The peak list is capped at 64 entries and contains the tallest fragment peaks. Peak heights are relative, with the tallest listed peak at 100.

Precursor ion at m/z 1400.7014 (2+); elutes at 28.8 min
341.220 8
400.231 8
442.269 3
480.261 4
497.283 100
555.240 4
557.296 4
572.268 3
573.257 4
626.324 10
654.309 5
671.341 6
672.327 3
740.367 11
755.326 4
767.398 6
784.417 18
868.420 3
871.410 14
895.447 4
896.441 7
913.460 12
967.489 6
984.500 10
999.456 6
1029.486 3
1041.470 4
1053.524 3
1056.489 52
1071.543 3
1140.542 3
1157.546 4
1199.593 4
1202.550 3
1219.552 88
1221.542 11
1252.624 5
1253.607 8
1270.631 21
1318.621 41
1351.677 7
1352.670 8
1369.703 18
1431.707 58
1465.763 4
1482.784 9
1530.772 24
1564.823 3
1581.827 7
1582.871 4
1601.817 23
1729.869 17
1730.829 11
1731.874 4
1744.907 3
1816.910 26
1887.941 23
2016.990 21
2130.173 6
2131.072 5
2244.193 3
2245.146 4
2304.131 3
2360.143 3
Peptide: VIQTDNLEASQAVLVYGQMNEPPGAR (near certain)
Modifications: none
Formula: C120H194N34O41S
Theoretical neutral mass: 2799.3861 Da
Share of listed intensity explained: 89%
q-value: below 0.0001
Taxon: Myxococcus xanthus
Stretches of unproven order: V1-Q3, P23-R26
Explained peaks:
341.220 8 b3
400.231 8 y4
442.269 3 b4
480.261 4 y5-NH3
497.283 100 y5
555.240 4 ?
557.296 4 b5
572.268 3 ?
573.257 4 ?
626.324 10 y6
654.309 5 b6-NH3
671.341 6 b6
672.327 3 ?
740.367 11 y7
755.326 4 ?
767.398 6 b7-NH3
784.417 18 b7
868.420 3 ?
871.410 14 y8
895.447 4 b8-H2O
896.441 7 b8-NH3
913.460 12 b8
967.489 6 b9-NH3
984.500 10 b9
999.456 6 y9
1029.486 3 ?
1041.470 4 ?
1053.524 3 b10-H2O
1056.489 52 y10
1071.543 3 b10
1140.542 3 ?
1157.546 4 ?
1199.593 4 b11
1202.550 3 ?
1219.552 88 y11
1221.542 11 ?
1252.624 5 b12-H2O
1253.607 8 b12-NH3
1270.631 21 b12
1318.621 41 y12
1351.677 7 b13-H2O
1352.670 8 b13-NH3
1369.703 18 b13
1431.707 58 y13
1465.763 4 b14-NH3
1482.784 9 b14
1530.772 24 y14
1564.823 3 b15-NH3
1581.827 7 b15
1582.871 4 ?
1601.817 23 y15
1729.869 17 y16
1730.829 11 ?
1731.874 4 ?
1744.907 3 b16
1816.910 26 y17
1887.941 23 y18
2016.990 21 y19
2130.173 6 ?
2131.072 5 ?
2244.193 3 ?
2245.146 4 ?
2304.131 3 b21
2360.143 3 ?

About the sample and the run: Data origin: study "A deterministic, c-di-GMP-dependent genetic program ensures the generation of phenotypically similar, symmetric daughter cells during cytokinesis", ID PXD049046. The sample derives from Myxococcus xanthus. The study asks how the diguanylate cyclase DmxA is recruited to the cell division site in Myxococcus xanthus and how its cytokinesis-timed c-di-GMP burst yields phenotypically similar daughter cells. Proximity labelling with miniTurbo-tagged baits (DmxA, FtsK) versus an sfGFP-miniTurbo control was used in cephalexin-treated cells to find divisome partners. Cleavage enzyme: trypsin. Setup: Orbitrap Exploris 480, HCD.